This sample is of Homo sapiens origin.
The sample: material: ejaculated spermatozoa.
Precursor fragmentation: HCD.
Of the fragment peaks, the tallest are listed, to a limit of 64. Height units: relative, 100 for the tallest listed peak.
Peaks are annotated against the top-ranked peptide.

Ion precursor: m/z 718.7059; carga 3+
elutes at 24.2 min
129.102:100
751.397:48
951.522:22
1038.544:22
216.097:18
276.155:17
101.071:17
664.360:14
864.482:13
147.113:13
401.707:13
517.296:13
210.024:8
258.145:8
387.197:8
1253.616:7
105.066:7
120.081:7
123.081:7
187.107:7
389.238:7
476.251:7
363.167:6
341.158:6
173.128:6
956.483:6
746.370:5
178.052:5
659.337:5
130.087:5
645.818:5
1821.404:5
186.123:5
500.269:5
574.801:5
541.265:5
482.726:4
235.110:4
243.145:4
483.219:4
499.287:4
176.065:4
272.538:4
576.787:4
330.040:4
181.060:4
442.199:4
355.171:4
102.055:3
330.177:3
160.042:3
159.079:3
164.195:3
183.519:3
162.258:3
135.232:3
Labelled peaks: y1+ at 147.113, y2+ at 276.155, y3+ at 389.238, y4+ at 517.296, y5+ at 664.360, y6+ at 751.397, y7+ at 864.482, y9+ at 1038.544, y17++ at 956.483, b3+ at 243.145, b4+ at 330.177, b8++ at 401.707, b13++ at 645.818, y1-H2O+ at 129.102, y1-NH3+ at 130.087, y2-H2O+ at 258.145, y4-H2O+ at 499.287, y4-NH3+ at 500.269, y10-H2O++ at 574.801, int. GK at 186.123, int. VS at 187.107, int. SQ at 216.097, int. SFQ at 363.167, int. ISFQ at 476.251, Imm-Q at 101.071, Imm-E at 102.055, Imm-F at 120.081
Best match: GGKSTQKDVSQSSISFQIEK (0.99)
Calculated mass: 2153.0964 Da
Mass error: -0.3 ppm
Share of listed intensity explained: 71%
Backbone bonds with an ion: 11 of 19
Stretches of unproven order: G1-K3, T5-D8, V9-Q11